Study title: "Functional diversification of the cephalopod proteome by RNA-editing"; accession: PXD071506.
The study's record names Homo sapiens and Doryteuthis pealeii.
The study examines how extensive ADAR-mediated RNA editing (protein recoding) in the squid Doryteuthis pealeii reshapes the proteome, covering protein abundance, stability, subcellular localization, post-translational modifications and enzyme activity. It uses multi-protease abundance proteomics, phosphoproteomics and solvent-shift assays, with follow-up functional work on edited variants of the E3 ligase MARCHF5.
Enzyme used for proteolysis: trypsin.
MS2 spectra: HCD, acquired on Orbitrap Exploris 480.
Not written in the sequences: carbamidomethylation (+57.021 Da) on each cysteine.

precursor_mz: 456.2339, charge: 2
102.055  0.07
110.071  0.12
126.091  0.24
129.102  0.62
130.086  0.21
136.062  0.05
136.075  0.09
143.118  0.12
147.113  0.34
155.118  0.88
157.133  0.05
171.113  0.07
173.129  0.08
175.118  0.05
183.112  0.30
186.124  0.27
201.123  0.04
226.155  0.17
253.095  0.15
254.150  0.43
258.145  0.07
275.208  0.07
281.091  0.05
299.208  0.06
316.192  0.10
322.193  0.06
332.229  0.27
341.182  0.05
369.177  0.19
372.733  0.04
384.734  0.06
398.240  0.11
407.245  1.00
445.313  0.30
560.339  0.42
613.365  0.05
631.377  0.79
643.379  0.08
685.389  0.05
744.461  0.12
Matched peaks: y1 +K at 147.113; y2 +K at 275.208; y3 +G at 332.229; y4 +I at 445.313; y5 +D at 560.339; y6 +A at 631.377; y6++ at 316.192; y7 +L at 744.461; y7++ at 372.733; b2 +S(ph)L at 281.091; y1-H2O at 129.102; y1-NH3 at 130.086; y6-H2O at 613.365; b2-H3PO4 at 183.112; b3-H3PO4 at 254.150; b4-H3PO4 at 369.177; a2 at 253.095; precursor-H3PO4++ at 407.245; internal IG-CO at 143.118; internal IG at 171.113; internal GK at 186.124; internal IGK at 299.208
First choice: S(ph)LADIGKK
Certainty: near certain
PTMs: phosphorylation on S1
Explained intensity: 72%
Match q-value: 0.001
Protein match: Anion exchange protein (Q8I8G6)
Residues: 240-247
Residues whose order the peaks leave open: none